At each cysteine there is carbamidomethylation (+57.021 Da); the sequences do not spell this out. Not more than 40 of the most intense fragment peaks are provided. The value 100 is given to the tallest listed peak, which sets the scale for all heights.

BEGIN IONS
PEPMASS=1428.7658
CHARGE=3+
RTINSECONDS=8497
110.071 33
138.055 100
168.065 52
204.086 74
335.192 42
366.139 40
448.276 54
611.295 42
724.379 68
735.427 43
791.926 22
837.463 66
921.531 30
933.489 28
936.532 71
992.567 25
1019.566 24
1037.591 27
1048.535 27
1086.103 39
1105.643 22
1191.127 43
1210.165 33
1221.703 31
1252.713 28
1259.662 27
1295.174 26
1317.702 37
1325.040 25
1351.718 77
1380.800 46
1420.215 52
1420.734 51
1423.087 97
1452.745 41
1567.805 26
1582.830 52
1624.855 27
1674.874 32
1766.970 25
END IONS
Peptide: LLSHCLLVTLASHHPADFTPAVHASLDKFLASVSTVLTSK, probability 50%; or LLSHCLLVTLASHHPADFTPAVHASLDKFIASVSTVLTSK, probability 50%
Precursor neutral mass: 4283.276 Da
Matched peaks, taking the likeliest candidate:
y_3+ +TSK: 335.19
y_4+ +L: 448.28
y_7+ +STV: 735.43
y_9+ +SV: 921.53
y_10+ +A: 992.57
y_11+ +L: 1105.64
y_12+ +F: 1252.71
y_13+ +K: 1380.80
y_17+: 1766.97
y_21++: 1086.10
y_23++ +FT: 1210.17
y_26++ +PAD: 1351.72
y_30++: 1567.81
y_32++ +TL: 1674.87
b_5+: 611.30
b_6+ +L: 724.38
b_7+ +L: 837.46
b_8+ +V: 936.53
b_9+ +T: 1037.59
b_11+ +LA: 1221.70
b_14+ +SHH: 1582.83
b_14++: 791.93
b_17++ +PAD: 933.49
b_22++: 1191.13
b_23++ +H: 1259.66
b_24++ +A: 1295.17
b_27++ +SLD: 1452.75
b_9-H2O+: 1019.57
b_19-H2O++: 1048.54
prec-NH3+++: 1423.09
immonium H: 110.07

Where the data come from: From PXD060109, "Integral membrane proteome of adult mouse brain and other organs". The sample analysed here came from Mus musculus. Conditions of this sample: genotype: wild type; material: lung; extract: integral membrane fraction (carbonate-extracted); time: adult. Digest: trypsin.